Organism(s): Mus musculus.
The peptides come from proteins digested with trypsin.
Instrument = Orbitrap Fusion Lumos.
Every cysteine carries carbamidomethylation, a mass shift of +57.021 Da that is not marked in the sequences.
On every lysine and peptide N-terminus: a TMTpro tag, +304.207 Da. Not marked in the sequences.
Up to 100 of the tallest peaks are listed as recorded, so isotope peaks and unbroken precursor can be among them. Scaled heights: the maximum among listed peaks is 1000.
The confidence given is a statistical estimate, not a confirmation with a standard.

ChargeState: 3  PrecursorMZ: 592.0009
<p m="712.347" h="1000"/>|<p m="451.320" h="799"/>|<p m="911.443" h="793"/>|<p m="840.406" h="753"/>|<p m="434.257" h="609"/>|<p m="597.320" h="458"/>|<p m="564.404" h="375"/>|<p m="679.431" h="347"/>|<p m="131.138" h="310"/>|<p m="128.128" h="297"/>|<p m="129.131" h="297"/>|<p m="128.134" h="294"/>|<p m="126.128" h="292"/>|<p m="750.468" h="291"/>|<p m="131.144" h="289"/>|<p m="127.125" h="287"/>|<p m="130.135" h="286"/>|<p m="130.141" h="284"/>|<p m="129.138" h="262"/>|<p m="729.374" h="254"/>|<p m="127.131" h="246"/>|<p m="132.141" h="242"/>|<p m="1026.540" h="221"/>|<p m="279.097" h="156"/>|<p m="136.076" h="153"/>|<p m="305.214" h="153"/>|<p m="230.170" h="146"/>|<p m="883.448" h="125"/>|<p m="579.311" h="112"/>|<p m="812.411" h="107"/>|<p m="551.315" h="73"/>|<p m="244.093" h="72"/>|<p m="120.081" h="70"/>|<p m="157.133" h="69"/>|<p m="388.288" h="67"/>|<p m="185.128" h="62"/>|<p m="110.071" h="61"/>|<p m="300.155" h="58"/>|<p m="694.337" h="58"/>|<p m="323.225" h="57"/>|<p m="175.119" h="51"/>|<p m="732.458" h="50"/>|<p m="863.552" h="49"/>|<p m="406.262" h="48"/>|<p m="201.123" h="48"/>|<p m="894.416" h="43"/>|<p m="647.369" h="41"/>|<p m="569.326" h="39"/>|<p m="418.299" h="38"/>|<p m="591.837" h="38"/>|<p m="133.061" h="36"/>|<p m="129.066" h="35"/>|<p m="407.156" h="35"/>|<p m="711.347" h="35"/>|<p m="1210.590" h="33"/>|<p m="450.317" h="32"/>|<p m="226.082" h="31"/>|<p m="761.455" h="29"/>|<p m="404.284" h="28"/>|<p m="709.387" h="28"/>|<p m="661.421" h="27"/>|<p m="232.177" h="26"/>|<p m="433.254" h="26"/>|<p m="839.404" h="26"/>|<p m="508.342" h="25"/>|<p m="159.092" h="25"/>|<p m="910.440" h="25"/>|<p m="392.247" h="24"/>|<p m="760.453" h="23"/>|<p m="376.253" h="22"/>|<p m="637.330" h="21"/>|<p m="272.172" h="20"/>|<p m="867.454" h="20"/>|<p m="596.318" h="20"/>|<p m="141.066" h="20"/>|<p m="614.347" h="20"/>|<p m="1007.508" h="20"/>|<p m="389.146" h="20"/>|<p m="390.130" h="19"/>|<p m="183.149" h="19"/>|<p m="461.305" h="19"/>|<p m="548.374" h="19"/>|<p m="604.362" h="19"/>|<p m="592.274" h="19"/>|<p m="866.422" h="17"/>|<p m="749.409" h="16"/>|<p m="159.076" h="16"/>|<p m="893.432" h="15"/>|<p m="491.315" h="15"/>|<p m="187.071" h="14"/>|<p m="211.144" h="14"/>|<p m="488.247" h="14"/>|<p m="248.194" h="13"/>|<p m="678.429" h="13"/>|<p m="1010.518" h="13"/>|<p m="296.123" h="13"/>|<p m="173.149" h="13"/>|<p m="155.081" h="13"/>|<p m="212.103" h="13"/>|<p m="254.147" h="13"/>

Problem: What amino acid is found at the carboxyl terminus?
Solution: Lysine, i.e. K.

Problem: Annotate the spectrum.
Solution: tag reporter at 126.128; tag reporter at 127.125; tag reporter at 127.131; tag reporter at 128.128; tag reporter at 128.134; tag reporter at 129.131; tag reporter at 129.138; tag reporter at 130.135; tag reporter at 130.141; tag reporter at 131.138; tag reporter at 131.144; tag reporter at 132.141; Imm-Y at 136.076; AL-CO internal at 157.133; AD-CO internal at 159.076; AL internal at 185.128; AD internal at 187.071; DQ internal at 244.093; YD internal at 279.097; LAD internal at 300.155; cleaved tag at 305.214; a1 at 406.262; YDQ internal at 407.156; b1 at 434.257; y1 at 451.320; y2 at 564.404; a2 at 569.326; b2-H2O at 579.311; b2 at 597.320; y3-H2O at 661.421; y3 at 679.431; b3-H2O at 694.337; b3 at 712.347; y4-H2O at 732.458; y4 at 750.468; a4 at 812.411; b4 at 840.406; y5 at 863.552; a5 at 883.448; b5-H2O at 893.432; b5-NH3 at 894.416; b5 at 911.443; b6-NH3 at 1007.508; b8 at 1210.590

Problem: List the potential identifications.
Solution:
- EYDQALADLK | almost certain, 99%